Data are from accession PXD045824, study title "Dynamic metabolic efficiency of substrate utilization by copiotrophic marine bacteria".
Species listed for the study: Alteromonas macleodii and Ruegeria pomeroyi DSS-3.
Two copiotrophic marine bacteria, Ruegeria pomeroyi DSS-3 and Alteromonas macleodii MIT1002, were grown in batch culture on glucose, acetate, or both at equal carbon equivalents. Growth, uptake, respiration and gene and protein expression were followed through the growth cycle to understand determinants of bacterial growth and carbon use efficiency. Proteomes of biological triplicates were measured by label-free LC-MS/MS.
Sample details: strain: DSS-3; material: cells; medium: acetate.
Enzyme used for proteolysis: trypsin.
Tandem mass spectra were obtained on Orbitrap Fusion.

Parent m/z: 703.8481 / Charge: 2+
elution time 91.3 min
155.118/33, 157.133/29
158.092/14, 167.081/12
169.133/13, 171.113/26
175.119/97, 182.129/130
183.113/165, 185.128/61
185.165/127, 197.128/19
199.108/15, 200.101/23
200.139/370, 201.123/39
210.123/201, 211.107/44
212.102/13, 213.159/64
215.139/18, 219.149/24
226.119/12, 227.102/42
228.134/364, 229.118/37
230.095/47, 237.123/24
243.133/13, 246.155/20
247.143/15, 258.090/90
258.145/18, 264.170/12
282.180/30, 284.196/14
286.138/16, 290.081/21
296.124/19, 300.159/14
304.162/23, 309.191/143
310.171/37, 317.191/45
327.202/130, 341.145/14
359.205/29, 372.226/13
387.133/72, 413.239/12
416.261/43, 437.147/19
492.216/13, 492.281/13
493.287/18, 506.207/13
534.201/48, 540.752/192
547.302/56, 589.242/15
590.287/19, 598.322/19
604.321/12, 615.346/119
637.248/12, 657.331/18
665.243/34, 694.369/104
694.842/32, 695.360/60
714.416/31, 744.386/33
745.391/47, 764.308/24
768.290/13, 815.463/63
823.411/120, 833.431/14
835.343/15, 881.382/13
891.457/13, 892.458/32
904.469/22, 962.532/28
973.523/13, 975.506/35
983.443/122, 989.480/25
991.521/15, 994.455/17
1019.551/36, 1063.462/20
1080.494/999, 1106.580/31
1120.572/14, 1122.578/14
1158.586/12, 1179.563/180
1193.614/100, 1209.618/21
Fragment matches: y1-NH3 158.092; internal VP-CO 169.133; internal VA 171.113; y1 175.119; internal VP 197.128; a2 200.139; b2-H2O 210.123; b2-NH3 211.107; b2 228.134; internal PC(cam)-CO 230.095; y2 246.155; internal PC(cam) 258.090; internal C(cam)E 290.081; b3-H2O 309.191; y3 317.191; b3 327.202; internal PC(cam)E 387.133; y4 416.261; internal C(cam)EF 437.147; internal PC(cam)EF 534.201; y9(2+) 540.752; y5 547.302; y10(2+) 590.287; internal PC(cam)EFM 665.243; y6 694.369; p-H2O(2+) 694.842; internal PC(cam)EFMV 764.308; y7 823.411; y8 983.443; y9-NH3 1063.462; y9 1080.494; y10 1179.563
Best match: QVVPC(cam)EFMVAAR 99%
Modified residues: carbamidomethylation on C5 | Molecular formula: C61H99N17O17S2 | Theoretical neutral mass: 1405.6846 Da | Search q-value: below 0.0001 | Protein: Glucose-6-phosphate isomerase (pgi, Q5LRS9) | Species: Ruegeria pomeroyi | Observed mass: 1405.682 Da
Apparently also in the isolation window: LVSSGFTVPLTER (2+), giving b2 213.159; y2 304.162; y5 615.346; y6 714.416; y7 815.463; y8 962.532; y9 1019.551; y10 1106.580; y11 1193.614